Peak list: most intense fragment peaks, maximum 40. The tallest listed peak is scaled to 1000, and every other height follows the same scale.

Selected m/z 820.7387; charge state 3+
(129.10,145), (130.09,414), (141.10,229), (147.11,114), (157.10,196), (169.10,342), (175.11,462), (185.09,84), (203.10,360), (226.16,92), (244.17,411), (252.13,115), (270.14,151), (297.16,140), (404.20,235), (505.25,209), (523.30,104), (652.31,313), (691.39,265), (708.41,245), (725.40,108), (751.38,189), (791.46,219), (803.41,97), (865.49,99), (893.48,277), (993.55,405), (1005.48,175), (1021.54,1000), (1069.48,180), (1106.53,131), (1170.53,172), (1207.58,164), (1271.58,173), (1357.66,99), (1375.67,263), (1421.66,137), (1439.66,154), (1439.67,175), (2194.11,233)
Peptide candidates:
- TTPTRPAPAQPATTGNM(ox)VFTC(cam)PK (99%)
PTMs: oxidation on M17 and carbamidomethylation on C21; Elemental formula: C105H170N30O34S2; Calculated mass: 2459.1937 Da; Intensity explained: 86%; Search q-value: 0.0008; Protein match: SFRICE_024338 (SFRICE_024338, A0A2H1WBU0); Residues: 324-346; Neutral mass: 2459.194 Da
What each peak is:
  1021.54 b10
  175.11 a2
  130.09 y1-NH3
  244.17 y2
  993.55 a10
  203.10 b2
  169.10 int PA
  652.31 y5
  893.48 b9
  1375.67 y13-CH4SO
  404.20 y3
  2194.11 y21-CH4SO
  141.10 int PA-CO
  505.25 y4
  751.38 y6
  1069.48 y9
  1005.48 y9-CH4SO
  1439.67 y13
  1271.58 y11
  1170.53 y10
  1207.58 y11-CH4SO
  270.14 int PAT
  129.10 y1-H2O
  297.16 int PAQ
  1421.66 y13-H2O
  1106.53 y10-CH4SO
  252.13 int PAT-H2O
  147.11 y1
  725.40 b7
  523.30 int PTRPA
  865.49 a9
  226.16 y2-H2O
  185.09 b2-H2O

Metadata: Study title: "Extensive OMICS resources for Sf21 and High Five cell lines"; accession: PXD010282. The study's record names Spodoptera frugiperda and Trichoplusia ni. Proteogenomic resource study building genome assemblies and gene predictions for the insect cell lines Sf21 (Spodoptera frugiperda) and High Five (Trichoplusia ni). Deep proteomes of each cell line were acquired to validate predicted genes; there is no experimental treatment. The sample: strain: Sf21; material: cells; extract: tryptic peptides, high pH reversed-phase prefractionated; method: MaxQuant Andromeda peak list, HCD FTMS. Digestion was done with trypsin. Where isotope peaks gave a fragment's charge, it was converted to its singly charged m/z.